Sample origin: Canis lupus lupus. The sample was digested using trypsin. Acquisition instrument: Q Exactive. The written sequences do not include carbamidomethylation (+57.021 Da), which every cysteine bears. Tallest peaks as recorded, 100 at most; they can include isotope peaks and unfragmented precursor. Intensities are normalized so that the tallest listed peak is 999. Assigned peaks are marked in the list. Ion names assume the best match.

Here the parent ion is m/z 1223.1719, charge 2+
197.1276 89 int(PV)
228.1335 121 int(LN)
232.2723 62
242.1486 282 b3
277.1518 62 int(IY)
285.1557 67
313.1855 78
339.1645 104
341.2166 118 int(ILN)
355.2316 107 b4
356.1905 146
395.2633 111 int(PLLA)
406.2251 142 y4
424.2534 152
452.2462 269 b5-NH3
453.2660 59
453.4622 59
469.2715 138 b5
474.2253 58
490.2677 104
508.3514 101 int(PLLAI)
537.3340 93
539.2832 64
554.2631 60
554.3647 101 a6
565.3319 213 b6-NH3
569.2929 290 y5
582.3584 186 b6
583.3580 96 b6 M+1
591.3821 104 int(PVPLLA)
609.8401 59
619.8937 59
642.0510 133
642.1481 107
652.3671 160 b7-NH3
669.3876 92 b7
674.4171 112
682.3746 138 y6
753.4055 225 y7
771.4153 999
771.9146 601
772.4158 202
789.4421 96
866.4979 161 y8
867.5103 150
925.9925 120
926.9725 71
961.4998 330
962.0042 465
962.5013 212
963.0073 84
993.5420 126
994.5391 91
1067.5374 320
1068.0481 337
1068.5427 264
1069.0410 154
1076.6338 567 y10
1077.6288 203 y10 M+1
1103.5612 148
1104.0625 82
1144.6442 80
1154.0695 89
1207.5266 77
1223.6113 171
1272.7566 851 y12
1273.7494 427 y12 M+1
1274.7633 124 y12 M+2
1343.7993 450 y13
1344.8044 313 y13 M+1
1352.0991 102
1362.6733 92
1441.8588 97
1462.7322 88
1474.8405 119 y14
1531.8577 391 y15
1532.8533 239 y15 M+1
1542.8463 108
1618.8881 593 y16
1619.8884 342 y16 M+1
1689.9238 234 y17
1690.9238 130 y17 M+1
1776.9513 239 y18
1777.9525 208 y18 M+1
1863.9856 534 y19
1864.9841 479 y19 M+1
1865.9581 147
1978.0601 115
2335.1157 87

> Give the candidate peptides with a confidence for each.
GAILNISSASGMAPVPLLAIYSATK
Posterior probability: 99%
Could also be: nothing close